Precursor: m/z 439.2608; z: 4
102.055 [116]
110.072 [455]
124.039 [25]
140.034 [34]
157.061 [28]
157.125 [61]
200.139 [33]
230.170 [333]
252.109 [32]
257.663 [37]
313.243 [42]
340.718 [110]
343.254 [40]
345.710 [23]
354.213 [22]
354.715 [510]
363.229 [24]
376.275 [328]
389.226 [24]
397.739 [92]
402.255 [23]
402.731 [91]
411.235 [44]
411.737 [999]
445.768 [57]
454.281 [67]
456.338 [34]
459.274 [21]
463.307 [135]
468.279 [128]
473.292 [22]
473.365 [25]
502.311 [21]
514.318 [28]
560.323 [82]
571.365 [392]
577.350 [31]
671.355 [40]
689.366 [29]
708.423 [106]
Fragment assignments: {"y1+ +K(tmt)": 376.275, "y2+ +S": 463.307, "y3+ +N": 577.350, "b1+ +(tmt)-I": 343.254, "b2+ +L": 456.338, "b3+ +D": 571.365, "b4+ +H": 708.423, "b4++": 354.715, "b5++ +N": 411.737, "b6++ +L": 468.279, "y3-NH3+": 560.323, "y4-NH3+": 689.366, "b4-H2O++": 345.710, "b5-H2O++": 402.731, "b6-H2O++": 459.274, "internal HN": 252.109, "imm. E": 102.055, "imm. H": 110.072, "whole tag": 230.170}
Potential peptides:
1) (tmt)-ILDHNLLENSK(tmt) - 99%
PTMs: a TMT 6/10/11-plex tag on the N-terminus and a TMT 6/10/11-plex tag on K11; Elemental formula: C72[13C]8H134N18[15N]2O23; Theoretical neutral mass: 1753.0140 Da; Precursor mass error: +0.1 ppm; Share of listed intensity explained: 82%; Bonds covered: 9 of 10; Cleavage: one end was not made by the enzyme; Stretches of unproven order: L7-E8

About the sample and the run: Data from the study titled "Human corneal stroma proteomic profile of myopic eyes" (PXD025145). The analysed material came from Homo sapiens. Recorded for this sample: run type: fraction series; material: corneal stroma tissue (surgical lenticule); clinical group: myopia; tmt channels: low myopia (3 pools) and high myopia (3 pools); fraction: fraction 11. Digestion protease: trypsin. Instrument used: Q Exactive. Fragmentation used: HCD.